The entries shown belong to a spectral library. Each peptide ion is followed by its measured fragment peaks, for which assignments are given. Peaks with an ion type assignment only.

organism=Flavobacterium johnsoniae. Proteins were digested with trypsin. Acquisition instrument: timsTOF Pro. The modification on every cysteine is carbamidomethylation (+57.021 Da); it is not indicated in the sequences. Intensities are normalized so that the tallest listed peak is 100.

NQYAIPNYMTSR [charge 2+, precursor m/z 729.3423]
243.109 (int. 9) = b(2)
363.165 (int. 8) = internal QYA
388.157 (int. 11) = b(3)-H2O
406.172 (int. 14) = b(3)
477.208 (int. 63) = b(4)
590.289 (int. 26) = b(5)
672.324 (int. 21) = y(11) 2+
720.346 (int. 13) = precursor-H2O 2+
771.347 (int. 12) = y(6)
868.401 (int. 100) = y(7)
981.476 (int. 13) = y(8)
1052.527 (int. 15) = y(9)
1215.591 (int. 11) = y(10)
Conf.: very strong

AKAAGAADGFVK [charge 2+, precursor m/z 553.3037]
253.163 (int. 6) = b(3)-H2O
393.243 (int. 5) = y(3)
450.271 (int. 35) = y(4)
517.787 (int. 8) = y(11) 2+
565.308 (int. 6) = y(5)
636.338 (int. 4) = y(6)
707.383 (int. 4) = y(7)
764.392 (int. 27) = y(8)
835.440 (int. 14) = y(9)
842.403 (int. 6) = b(10)-H2O
860.424 (int. 23) = b(10)
906.468 (int. 100) = y(10)
Conf.: very strong

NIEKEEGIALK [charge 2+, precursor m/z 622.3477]
260.193 (int. 100) = y(2)
340.155 (int. 64) = b(3)-NH3
357.176 (int. 63) = b(3)
468.248 (int. 57) = b(4)-NH3
508.793 (int. 82) = y(9) 2+
613.350 (int. 83) = precursor-H2O 2+
613.832 (int. 99) = precursor-NH3 2+
759.413 (int. 63) = y(7)
887.526 (int. 51) = y(8)
913.452 (int. 21) = b(8)
967.475 (int. 37) = b(9)-NH3
984.493 (int. 28) = b(9)
1016.568 (int. 71) = y(9)
Conf.: very strong

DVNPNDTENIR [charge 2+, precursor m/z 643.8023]
215.101 (int. 3) = b(2)
288.203 (int. 6) = y(2)
329.144 (int. 6) = b(3)
460.169 (int. 4) = internal NDTE
470.732 (int. 5) = y(8)-H2O 2+
471.227 (int. 4) = y(8)-NH3 2+
479.734 (int. 12) = y(8) 2+
531.284 (int. 6) = y(4)
615.300 (int. 2) = y(5)-NH3
632.333 (int. 17) = y(5)
861.408 (int. 7) = y(7)
940.440 (int. 2) = y(8)-H2O
941.435 (int. 2) = y(8)-NH3
958.461 (int. 100) = y(8)
1054.480 (int. 28) = y(9)-H2O
1072.503 (int. 49) = y(9)
Conf.: very strong